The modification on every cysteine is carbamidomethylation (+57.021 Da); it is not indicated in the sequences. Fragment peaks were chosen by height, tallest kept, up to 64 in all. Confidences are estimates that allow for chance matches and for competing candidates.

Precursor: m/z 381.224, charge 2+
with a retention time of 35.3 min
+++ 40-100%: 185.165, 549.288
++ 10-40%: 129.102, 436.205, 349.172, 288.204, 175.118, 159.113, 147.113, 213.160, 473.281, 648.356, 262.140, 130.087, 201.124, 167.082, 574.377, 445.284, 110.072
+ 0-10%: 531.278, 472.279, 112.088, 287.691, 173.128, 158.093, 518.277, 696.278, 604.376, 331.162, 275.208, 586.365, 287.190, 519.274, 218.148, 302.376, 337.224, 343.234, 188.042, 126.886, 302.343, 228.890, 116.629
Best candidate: LVLSSDK (0.99)
Modifications: none; Formula: C33H60N8O12; Theoretical neutral mass: 760.4331 Da; Matched intensity: 62%; Backbone bonds with an ion: 6 of 6; Protein match: Mitochondrial 2-methylisocitrate lyase ICL2 (ICL2, Q12031); Protein positions: 21-27; Measured neutral mass: 760.433 Da; Order not shown by the fragments: none
Annotated peaks:
mz,ion
147.113,y1
262.140,y2
349.172,y3
436.205,y4
549.288,y5
648.356,y6
213.160,b2
129.102,y1-H2O
130.087,y1-NH3
331.162,y3-H2O
531.278,y5-H2O
185.165,a2
173.128,int LS-CO
201.124,int LS

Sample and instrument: The sample analysed here came from Saccharomyces cerevisiae. Recorded for this sample: material: isolated mitochondria; extract: digitonin-solubilised protein complexes, blue native gel slice; fraction: gel slice 113. Proteins were digested with trypsin. Instrument of acquisition: Orbitrap Exploris 480.